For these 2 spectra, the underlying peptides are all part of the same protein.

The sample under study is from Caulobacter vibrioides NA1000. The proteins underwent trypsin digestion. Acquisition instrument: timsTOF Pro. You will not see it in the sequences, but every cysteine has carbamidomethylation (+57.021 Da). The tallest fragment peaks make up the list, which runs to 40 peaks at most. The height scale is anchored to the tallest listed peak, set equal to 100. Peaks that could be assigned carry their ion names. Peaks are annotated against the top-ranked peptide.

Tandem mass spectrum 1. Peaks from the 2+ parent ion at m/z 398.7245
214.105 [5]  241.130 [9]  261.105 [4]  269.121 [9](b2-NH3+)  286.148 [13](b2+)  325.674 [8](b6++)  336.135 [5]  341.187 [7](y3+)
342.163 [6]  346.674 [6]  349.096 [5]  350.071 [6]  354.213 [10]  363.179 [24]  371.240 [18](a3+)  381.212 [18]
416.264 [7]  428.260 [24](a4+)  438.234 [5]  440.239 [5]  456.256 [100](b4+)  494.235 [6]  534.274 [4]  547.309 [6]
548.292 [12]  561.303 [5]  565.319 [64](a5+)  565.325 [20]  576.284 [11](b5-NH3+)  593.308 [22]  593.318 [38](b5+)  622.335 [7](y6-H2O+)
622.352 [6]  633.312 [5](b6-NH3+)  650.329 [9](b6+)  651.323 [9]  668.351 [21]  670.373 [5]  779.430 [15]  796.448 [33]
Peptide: REIGHGK (prob. 90%)

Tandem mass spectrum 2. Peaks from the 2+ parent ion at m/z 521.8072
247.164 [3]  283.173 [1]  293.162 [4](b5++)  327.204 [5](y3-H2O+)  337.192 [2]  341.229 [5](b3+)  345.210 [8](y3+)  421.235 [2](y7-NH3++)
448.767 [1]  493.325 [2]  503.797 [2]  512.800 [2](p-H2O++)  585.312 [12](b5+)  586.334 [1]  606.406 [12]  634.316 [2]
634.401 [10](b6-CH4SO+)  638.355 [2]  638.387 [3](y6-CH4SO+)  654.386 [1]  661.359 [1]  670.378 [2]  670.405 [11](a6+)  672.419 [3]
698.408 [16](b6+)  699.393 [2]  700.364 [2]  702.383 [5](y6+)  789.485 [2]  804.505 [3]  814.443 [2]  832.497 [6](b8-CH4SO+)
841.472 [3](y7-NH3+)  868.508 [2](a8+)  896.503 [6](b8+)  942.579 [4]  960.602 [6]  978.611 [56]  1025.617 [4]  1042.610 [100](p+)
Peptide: ALRPM[Oxidation]LPTK (prob. 99%)

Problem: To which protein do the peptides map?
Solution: Polyribonucleotide nucleotidyltransferase (pnp, B8GWZ0).

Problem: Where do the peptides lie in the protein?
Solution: REIGHGK (401-407), ALRPMLPTK (412-420).

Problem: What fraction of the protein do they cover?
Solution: 16 of 712 residues covered (2%).